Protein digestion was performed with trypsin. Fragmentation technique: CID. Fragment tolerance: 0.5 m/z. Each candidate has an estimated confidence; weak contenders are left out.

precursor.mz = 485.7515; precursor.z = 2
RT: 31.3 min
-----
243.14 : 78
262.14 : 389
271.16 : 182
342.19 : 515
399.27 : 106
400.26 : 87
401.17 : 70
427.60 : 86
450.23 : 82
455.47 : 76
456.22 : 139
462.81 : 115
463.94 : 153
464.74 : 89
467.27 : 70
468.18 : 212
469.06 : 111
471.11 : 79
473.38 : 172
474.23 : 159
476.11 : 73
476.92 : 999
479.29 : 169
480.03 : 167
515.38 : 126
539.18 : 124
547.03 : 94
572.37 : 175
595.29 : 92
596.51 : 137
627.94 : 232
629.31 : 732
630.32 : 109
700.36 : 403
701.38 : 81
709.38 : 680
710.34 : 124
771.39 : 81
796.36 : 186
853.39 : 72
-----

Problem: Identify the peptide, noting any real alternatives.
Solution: AGAAAGGPGVSGV
Certainty: secure, 99%

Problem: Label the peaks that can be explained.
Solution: {"243.14": "a4", "262.14": "y3", "271.16": "b4", "342.19": "b5", "399.27": "b6", "456.22": "b7", "476.92": "p-18^2+", "515.38": "y6", "572.37": "y7", "629.31": "y8", "630.32": "y8 13C", "700.36": "y9", "701.38": "y9 13C", "709.38": "b10", "710.34": "b10 13C", "771.39": "y10", "796.36": "b11", "853.39": "b12"}

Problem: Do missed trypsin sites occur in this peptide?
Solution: It has none.

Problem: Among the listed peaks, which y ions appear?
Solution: y3, y6, y7, y8, y9 and y10.

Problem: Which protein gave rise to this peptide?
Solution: Insulin-like growth factor-binding protein 7 (IGFBP7, Q16270), residues 98 to 110.